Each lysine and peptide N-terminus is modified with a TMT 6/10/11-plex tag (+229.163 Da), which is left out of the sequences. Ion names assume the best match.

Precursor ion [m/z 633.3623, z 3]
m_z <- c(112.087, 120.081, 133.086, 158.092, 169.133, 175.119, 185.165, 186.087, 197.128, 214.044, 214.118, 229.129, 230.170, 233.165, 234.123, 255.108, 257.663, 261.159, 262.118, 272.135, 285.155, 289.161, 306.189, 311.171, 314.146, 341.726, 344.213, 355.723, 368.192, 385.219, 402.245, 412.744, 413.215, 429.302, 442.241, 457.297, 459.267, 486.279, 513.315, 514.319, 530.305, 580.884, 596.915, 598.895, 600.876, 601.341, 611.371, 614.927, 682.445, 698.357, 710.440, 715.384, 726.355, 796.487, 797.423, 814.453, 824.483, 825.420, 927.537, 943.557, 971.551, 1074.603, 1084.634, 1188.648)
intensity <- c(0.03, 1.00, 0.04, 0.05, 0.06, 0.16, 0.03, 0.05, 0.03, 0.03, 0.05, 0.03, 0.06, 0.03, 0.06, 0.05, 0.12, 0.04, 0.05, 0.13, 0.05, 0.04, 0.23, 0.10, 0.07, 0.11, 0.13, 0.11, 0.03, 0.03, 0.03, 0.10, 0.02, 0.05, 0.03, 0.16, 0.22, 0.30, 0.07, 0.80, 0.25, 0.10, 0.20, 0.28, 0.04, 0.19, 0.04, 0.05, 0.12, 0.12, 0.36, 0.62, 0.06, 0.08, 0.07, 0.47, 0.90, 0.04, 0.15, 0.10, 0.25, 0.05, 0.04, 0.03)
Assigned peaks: 112.087: immonium R-17, 120.081: immonium F, 158.092: y1-17, 169.133: int PV-28, 175.119: y1, 186.087: int NA, 197.128: int PV, 214.118: int VN, 230.170: tag ion, 233.165: int FL-28, 234.123: int NF-28, 261.159: int FL, 262.118: int NF, 272.135: y2-17, 285.155: int VNA, 289.161: y2, 311.171: int PVN, 314.146: int NAAG, 344.213: b1, 368.192: int GPVN, 385.219: y3-17, 402.245: y3, 429.302: a2, 442.241: y4-17, 457.297: b2, 459.267: y4, 514.319: b3, 530.305: y5, 601.341: y6, 611.371: b4, 682.445: a5, 698.357: y7-17, 710.440: b5, 715.384: y7, 796.487: a6, 797.423: y8-17, 814.453: y8, 824.483: b6, 927.537: y9, 943.557: a7, 971.551: b7, 1074.603: y10, 1084.634: b8, 1188.648: y11
Top hit: NLGPVNFLVNAAGINR - confident
Mods: only the fixed ones
Calculated mass: 1897.0737 Da
Mass error: -4.5 ppm
Species: Equus caballus
Neutral mass: 1897.065 Da

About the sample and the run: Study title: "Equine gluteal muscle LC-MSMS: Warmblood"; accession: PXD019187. Biological source: Equus caballus. The study asks which molecular changes drive myofibrillar myopathy (MFM) in Warmblood horses. Gluteus medius biopsies from 5 MFM and 4 control Warmblood horses were profiled by TMT10 quantitative proteomics alongside a separate mRNA-seq dataset. Sample details: strain: Warmblood; material: gluteus medius muscle; mixed groups: myofibrillar myopathy and control horses in one TMT10 set; extract: RIPA buffer protein extract, tryptic peptides. The enzyme used for digestion was trypsin. The mass spectrometer used for acquisition was Q Exactive HF.